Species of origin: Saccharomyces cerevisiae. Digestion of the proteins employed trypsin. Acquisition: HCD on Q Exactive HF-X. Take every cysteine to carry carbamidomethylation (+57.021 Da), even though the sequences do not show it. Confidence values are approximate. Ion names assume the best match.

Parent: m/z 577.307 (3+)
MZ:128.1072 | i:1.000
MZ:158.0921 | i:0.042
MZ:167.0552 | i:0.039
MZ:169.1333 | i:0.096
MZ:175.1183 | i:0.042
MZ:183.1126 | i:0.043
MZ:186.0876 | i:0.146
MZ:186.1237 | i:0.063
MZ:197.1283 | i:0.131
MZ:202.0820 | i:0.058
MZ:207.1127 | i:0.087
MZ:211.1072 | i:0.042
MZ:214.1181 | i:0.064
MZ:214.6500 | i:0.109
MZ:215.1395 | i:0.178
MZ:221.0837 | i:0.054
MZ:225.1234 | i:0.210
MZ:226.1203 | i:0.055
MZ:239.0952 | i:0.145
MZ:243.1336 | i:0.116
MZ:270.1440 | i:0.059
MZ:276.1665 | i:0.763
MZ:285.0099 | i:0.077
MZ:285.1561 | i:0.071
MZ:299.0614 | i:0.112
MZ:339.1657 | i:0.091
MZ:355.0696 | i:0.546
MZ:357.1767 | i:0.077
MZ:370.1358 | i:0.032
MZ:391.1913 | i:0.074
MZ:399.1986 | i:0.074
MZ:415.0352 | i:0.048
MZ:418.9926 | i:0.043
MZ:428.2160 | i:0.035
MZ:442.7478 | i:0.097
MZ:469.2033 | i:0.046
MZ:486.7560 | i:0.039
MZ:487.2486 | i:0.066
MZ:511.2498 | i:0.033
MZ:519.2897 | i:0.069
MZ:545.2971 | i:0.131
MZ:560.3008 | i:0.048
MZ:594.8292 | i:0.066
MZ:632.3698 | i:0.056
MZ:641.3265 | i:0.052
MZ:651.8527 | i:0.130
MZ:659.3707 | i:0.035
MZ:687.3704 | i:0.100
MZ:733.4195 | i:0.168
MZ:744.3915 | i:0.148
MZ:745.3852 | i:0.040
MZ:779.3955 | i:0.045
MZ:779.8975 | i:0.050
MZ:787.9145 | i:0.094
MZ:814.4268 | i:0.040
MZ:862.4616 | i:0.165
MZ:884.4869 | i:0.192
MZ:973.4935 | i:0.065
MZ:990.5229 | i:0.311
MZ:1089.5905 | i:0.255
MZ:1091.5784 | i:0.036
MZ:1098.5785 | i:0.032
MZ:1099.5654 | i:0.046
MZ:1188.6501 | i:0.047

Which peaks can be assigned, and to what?
175.1183 (y_1) | 276.1665 (y_2) | 391.1913 (y_3) | 519.2897 (y_4) | 632.3698 (y_5) | 733.4195 (y_6) | 862.4616 (y_7) | 990.5229 (y_8) | 1089.5905 (y_9) | 545.2971 (y_9(2+)) | 1188.6501 (y_10) | 594.8292 (y_10(2+)) | 651.8527 (y_11(2+)) | 687.3704 (y_12(2+)) | 744.3915 (y_13(2+)) | 787.9145 (y_14(2+)) | 243.1336 (b_2) | 357.1767 (b_3) | 428.2160 (b_4) | 641.3265 (b_6) | 158.0921 (y_1-NH3) | 973.4935 (y_8-NH3) | 486.7560 (y_8-H2O(2+)) | 487.2486 (y_8-NH3(2+)) | 779.3955 (y_14-NH3(2+)) | 225.1234 (b_2-H2O) | 339.1657 (b_3-H2O) | 128.1072 (a_1) | 215.1395 (a_2) | 186.0876 (internal NA) | 186.1237 (internal NV-CO) | 202.0820 (internal SN) | 214.1181 (internal NV) | 285.1561 (internal ANV) | 399.1986 (internal NANV) | 779.8975 (y_14-NH3(2+) M+1)

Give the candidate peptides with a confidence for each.
[Acetyl]-LSNANVVQETLKDTR, 0.85

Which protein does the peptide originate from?
Exodeoxyribonuclease 1 (EXO1, P39875), residues 430 to 444.

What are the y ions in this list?
y1, y2, y3, y4, y5, y6, y7, y8, y9, y10, y11, y12, y13 and y14.

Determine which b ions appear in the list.
b2, b3, b4 and b6.

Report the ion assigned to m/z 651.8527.
m/z 651.8527 represents y_11(2+), namely the last 11 residues (NVVQETLKDTR), charge 2+.